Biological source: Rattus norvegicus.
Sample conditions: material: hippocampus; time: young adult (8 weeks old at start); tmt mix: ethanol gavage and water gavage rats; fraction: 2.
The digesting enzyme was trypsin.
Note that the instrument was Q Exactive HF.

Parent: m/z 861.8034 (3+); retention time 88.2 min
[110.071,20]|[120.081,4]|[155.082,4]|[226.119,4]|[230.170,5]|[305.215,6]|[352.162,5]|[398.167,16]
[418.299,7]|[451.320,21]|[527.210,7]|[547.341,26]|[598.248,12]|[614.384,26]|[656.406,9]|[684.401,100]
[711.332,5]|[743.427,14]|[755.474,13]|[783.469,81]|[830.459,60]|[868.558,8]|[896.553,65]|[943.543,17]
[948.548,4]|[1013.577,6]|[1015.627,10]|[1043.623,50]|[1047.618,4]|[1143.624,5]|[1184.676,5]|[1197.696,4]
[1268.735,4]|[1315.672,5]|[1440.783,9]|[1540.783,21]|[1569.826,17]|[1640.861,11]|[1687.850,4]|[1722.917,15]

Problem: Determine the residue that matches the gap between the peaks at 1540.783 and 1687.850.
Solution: The peaks are 147.067 apart, matching phenylalanine (F) with residue mass 147.068.

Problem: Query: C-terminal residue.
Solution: Lysine (K)

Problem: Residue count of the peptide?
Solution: Peptide length = 18 residues.

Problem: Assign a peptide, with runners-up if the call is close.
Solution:
  (tmtpro)-LEHVIFPGAGDEAISEYK(tmtpro) (0.99)

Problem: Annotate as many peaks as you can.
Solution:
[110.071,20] imm H|[120.081,4] imm F|[155.082,4] int. PG|[226.119,4] int. PGA|[230.170,5] ?|[305.215,6] whole tag|[352.162,5] ?|[398.167,16] int. PGAGD
[418.299,7] b1|[451.320,21] y1|[527.210,7] int. PGAGDE|[547.341,26] b2|[598.248,12] ?|[614.384,26] y2|[656.406,9] a3|[684.401,100] b3
[711.332,5] ?|[743.427,14] y3|[755.474,13] a4|[783.469,81] b4|[830.459,60] y4|[868.558,8] a5|[896.553,65] b5|[943.543,17] y5
[948.548,4] ?|[1013.577,6] ?|[1015.627,10] a6|[1043.623,50] b6|[1047.618,4] ?|[1143.624,5] y7|[1184.676,5] ?|[1197.696,4] b8
[1268.735,4] b9|[1315.672,5] y9|[1440.783,9] b11|[1540.783,21] y12|[1569.826,17] b12|[1640.861,11] b13|[1687.850,4] y13|[1722.917,15] ?

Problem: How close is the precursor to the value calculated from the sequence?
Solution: The m/z should be 861.8032 in theory, so the error is +0.2 ppm.

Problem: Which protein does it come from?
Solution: Dedicator of cyto-kinesis 1 (Dock1, A0ABK0LYE1), residues 483 to 500 (not unique: other genes encoding it, 1).

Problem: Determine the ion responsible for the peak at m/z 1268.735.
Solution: m/z 1268.735 is labelled b9, which refers to the first 9 residues (LEHVIFPGA), charge 1+.